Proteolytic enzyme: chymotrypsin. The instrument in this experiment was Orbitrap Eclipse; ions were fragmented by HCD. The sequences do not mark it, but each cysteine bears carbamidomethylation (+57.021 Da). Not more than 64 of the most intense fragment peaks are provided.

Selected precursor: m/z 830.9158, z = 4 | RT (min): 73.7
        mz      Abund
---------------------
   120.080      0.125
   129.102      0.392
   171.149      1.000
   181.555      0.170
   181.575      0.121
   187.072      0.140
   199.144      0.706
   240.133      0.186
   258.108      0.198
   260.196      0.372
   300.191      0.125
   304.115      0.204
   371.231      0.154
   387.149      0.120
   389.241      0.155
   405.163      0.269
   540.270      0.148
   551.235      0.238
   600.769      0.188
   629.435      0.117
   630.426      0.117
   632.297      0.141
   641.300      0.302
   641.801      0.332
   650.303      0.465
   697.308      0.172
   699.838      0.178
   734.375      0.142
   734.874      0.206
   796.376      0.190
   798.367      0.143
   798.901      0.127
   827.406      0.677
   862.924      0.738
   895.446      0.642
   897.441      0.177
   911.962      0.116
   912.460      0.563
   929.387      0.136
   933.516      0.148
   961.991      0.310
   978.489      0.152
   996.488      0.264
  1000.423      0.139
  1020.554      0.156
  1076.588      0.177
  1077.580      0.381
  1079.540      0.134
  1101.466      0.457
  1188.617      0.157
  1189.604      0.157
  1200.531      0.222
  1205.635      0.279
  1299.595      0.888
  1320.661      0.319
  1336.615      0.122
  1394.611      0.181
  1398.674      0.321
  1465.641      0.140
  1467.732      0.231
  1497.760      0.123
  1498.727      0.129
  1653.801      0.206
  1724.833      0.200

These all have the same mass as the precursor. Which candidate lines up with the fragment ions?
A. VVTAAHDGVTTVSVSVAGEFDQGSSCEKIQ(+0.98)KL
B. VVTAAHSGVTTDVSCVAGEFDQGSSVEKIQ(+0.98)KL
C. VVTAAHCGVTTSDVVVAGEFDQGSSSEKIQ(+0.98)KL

VVTAAHCGVTTSDVVVAGEFDQGSSSEKIQ(+0.98)KL, listed as C.

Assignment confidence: 95%
Peaks accounted for:
171.149	a2
1299.595	b13
862.924	b18(2+)
199.144	b2
827.406	y15(2+)
895.446	b9
912.460	y17(2+)
650.303	b13(2+)
1077.580	y10
260.196	y2
641.801	b13-H2O(2+) iso1
1398.674	b14
1320.661	y12
961.991	y18(2+)
641.300	b13-H2O(2+)
1205.635	y11
405.163	internal TTSD
996.488	b10
1467.732	y13
734.874	y13(2+) iso1
1653.801	y15
304.115	internal TSD
1724.833	b18
258.108	internal AGE
796.376	b8
699.838	b14(2+)
1188.617	y11-NH3
1020.554	y9
389.241	y3
371.231	b4
978.489	b10-H2O
933.516	y8
540.270	b11-H2O(2+)
734.375	y13(2+)
187.072	internal GE
1079.540	b11-H2O
798.901	b16(2+)
120.080	imm F
300.191	b3
1497.760	b15
630.426	y5